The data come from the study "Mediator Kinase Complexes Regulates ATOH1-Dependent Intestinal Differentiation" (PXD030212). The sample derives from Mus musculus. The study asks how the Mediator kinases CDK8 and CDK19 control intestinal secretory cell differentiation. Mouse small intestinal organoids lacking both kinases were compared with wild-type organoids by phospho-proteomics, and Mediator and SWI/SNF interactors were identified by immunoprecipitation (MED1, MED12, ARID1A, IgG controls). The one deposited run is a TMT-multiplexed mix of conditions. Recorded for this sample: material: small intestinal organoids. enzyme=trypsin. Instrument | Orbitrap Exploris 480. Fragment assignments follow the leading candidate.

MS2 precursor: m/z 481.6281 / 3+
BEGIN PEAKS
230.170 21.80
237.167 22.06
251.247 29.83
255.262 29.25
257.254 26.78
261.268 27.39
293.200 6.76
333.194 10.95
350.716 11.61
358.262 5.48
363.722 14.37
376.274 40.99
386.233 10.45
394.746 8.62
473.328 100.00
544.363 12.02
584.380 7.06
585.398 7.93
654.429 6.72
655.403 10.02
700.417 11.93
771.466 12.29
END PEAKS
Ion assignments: 376.27 -> y1 +K(tmt), 473.33 -> y2 +P, 237.17 -> y2^2, 544.36 -> y3 +A, 358.26 -> b1 +(tmt)-K, 585.40 -> b3 +LN, 293.20 -> b3^2, 700.42 -> b4 +D, 350.72 -> b4^2, 771.47 -> b5 +A, 386.23 -> b5^2, 655.40 -> y4-NH3, 363.72 -> y5-NH3^2, 230.17 -> tag ion
Best match: (tmt)-KLNDAQAPK(tmt) [medium, 70%]; else K(tmt)LNDAQAPK(tmt) [very low, 20%]
Too few site-determining ions to place the modification firmly.
Measured neutral mass: 1441.862 Da